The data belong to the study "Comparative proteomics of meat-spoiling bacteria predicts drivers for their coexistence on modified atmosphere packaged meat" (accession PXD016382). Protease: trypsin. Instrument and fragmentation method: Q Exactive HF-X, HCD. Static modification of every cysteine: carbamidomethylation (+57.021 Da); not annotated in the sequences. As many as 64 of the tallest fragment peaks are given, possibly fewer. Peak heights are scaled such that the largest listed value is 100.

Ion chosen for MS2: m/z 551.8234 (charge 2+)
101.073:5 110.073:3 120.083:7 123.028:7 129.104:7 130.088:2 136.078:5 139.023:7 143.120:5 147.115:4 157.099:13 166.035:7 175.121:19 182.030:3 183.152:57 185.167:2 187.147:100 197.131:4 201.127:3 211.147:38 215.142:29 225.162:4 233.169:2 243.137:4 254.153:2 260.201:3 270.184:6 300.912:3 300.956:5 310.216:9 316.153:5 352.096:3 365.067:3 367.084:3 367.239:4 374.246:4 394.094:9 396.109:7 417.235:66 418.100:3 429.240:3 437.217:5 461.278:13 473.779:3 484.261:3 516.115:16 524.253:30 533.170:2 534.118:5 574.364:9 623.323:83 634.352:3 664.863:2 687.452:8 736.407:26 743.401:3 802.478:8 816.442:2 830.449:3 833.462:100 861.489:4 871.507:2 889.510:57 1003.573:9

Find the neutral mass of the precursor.
By the relation M = (m/z − 1.00728) × 2, M is 1101.632 Da.

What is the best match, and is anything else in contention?
VGLPIVSFDR 0.99

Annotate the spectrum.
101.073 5 ?
110.073 3 ?
120.083 7 immonium F
123.028 7 ?
129.104 7 a(2)
130.088 2 ?
136.078 5 ?
139.023 7 ?
143.120 5 ?
147.115 4 ?
157.099 13 b(2)
166.035 7 ?
175.121 19 y(1)
182.030 3 ?
183.152 57 int. LP-CO
185.167 2 ?
187.147 100 ?
197.131 4 ?
201.127 3 ?
211.147 38 int. LP
215.142 29 ?
225.162 4 ?
233.169 2 ?
243.137 4 ?
254.153 2 ?
260.201 3 ?
270.184 6 b(3)
300.912 3 ?
300.956 5 ?
310.216 9 int. PIV
316.153 5 ?
352.096 3 ?
365.067 3 ?
367.084 3 ?
367.239 4 b(4)
374.246 4 ?
394.094 9 ?
396.109 7 ?
417.235 66 y(7)^2+
418.100 3 ?
429.240 3 ?
437.217 5 y(3)
461.278 13 ?
473.779 3 y(8)^2+
484.261 3 ?
516.115 16 ?
524.253 30 y(4)
533.170 2 ?
534.118 5 ?
574.364 9 ?
623.323 83 y(5)
634.352 3 ?
664.863 2 ?
687.452 8 ?
736.407 26 y(6)
743.401 3 ?
802.478 8 ?
816.442 2 y(7)-NH3
830.449 3 ?
833.462 100 y(7)
861.489 4 ?
871.507 2 ?
889.510 57 ?
1003.573 9 y(9)

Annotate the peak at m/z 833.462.
Identity of m/z 833.462: y(7) - the last 7 residues (PIVSFDR), charge 1+.

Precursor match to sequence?
Against the calculated m/z of 551.8164, the error is +12.7 ppm.